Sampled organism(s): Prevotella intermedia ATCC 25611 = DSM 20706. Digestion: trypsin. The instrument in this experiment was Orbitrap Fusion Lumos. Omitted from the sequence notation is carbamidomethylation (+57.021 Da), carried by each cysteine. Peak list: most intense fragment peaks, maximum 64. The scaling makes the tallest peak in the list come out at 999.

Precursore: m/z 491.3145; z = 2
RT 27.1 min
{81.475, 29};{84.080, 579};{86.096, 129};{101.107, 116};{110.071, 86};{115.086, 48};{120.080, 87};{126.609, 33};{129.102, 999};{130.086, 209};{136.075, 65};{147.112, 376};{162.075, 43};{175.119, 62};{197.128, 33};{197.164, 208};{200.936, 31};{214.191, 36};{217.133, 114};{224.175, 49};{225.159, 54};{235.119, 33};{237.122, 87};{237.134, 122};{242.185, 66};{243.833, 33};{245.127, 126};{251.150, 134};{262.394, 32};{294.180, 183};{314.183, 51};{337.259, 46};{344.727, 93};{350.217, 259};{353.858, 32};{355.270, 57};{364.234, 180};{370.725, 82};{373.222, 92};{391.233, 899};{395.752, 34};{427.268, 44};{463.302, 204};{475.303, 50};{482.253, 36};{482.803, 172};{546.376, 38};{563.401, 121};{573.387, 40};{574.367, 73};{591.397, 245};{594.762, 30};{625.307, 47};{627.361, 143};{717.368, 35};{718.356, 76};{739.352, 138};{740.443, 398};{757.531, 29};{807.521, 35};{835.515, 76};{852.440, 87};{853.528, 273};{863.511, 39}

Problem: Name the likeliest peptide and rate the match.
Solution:
  KLLHVPFK [99%]

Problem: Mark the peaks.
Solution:
y1	147.112
y2	294.180
y3	391.233
y5	627.361
y5++	314.183
y6	740.443
y6++	370.725
y7	853.528
y7++	427.268
b2	242.185
b3	355.270
b5	591.397
b6++	344.727
b7	835.515
y1-H2O	129.102
y1-NH3	130.086
y3-H2O	373.222
b2-H2O	224.175
b2-NH3	225.159
b3-H2O	337.259
b4-NH3	475.303
b5-H2O	573.387
b5-NH3	574.367
a1	101.107
a2	214.191
a5	563.401
a7	807.521
precursor-NH3++	482.803
int. VP	197.128
int. PF-CO	217.133
int. HV	237.134
int. PF	245.127
int. LH	251.150
int. LHV	350.217
int. LLH	364.234
int. LLHV	463.302
immonium K-NH3	84.080
immonium L/I	86.096
immonium H	110.071
immonium F	120.080

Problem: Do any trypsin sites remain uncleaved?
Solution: Total missed: 1 (after K1).